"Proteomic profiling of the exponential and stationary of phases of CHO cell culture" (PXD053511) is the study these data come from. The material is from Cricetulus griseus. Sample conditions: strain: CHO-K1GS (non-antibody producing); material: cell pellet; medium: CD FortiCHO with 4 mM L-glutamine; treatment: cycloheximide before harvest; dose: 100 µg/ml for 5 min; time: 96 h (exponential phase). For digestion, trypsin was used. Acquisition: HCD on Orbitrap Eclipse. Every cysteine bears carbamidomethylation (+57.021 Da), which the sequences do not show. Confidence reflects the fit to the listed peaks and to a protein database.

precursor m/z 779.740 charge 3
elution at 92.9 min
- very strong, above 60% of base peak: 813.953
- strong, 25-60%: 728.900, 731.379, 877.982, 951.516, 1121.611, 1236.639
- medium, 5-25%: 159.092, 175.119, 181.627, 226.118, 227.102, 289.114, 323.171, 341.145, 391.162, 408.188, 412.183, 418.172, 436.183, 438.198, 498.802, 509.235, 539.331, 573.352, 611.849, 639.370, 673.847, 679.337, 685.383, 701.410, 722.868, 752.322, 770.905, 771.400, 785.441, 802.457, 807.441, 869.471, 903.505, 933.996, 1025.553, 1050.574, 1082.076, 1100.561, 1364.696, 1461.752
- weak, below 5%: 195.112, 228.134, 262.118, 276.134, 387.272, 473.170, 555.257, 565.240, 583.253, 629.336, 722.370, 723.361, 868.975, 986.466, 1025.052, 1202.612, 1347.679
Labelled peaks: 175.12 = y1 +R, 539.33 = y5, 498.80 = y9^2+, 611.85 = y11^2+ +PE, 685.38 = y12^2+ +F, 728.90 = y13^2+ +S, 785.44 = y14^2+ +I, 813.95 = y15^2+ +G, 877.98 = y16^2+ +Q, 951.52 = y17^2+ +F, 1025.05 = y18^2+ +F, 1082.08 = y20^2+ +GG, 289.11 = b4, 436.18 = b5 +F, 583.25 = b6 +F, 868.98 = y16-18^2+, 869.47 = y16-17^2+, 418.17 = b5-18, 565.24 = b6-18, 408.19 = a5, 555.26 = a6, 195.11 = int(PP), 227.10 = int(PE), 262.12 = int(GGF), 276.13 = int(FQ), 1025.55 = y18^2+ isotope
Top hit: SSGGFFQGISFPEISTRPPLGR
Confidence: firm, 99%
Monoisotopic mass: 2336.1913 Da
Observed mass: 2336.198 Da
Residues whose order the peaks leave open: P12-E13, I14-R17, P18-G21